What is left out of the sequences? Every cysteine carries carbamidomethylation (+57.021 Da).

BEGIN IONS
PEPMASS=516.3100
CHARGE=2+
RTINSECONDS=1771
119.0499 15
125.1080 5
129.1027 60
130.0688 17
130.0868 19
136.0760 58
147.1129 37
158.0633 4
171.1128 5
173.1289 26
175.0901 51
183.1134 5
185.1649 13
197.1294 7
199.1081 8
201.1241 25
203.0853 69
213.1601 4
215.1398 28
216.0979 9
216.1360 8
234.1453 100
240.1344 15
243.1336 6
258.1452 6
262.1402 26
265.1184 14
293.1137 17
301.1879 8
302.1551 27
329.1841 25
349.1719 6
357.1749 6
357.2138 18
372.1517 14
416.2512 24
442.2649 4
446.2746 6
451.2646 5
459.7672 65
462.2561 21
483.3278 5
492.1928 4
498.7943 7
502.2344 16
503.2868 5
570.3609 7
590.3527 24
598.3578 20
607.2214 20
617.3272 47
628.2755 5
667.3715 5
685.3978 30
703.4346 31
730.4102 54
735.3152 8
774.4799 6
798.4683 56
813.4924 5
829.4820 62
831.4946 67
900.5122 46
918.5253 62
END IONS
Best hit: LSGALKLDSK
Estimated confidence: 0.99
PTMs: none | Cleavages seen: 9 of 9 | Protein match: Ethylmalonyl-CoA decarboxylase (ECHDC1, Q9NTX5) | Residues: 212-221 | Order not shown by the fragments: none
Peak assignments:
- 129.1027: y1-18
- 130.0868: y1-17
- 147.1129: y1
- 173.1289: a2
- 183.1134: b2-18
- 201.1241: b2
- 216.0979: int SGA
- 216.1360: y2-18
- 234.1453: y2
- 240.1344: b3-18
- 258.1452: b3
- 301.1879: a4
- 329.1841: b4
- 349.1719: y3
- 357.2138: int KLD
- 416.2512: y8^2
- 442.2649: b5
- 459.7672: y9^2
- 462.2561: y4
- 570.3609: b6
- 590.3527: y5
- 703.4346: y6
- 774.4799: y7
- 798.4683: b8
- 813.4924: y8-18
- 831.4946: y8
- 900.5122: y9-18
- 918.5253: y9

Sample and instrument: Organism(s): Homo sapiens. Method used for fragmentation: HCD.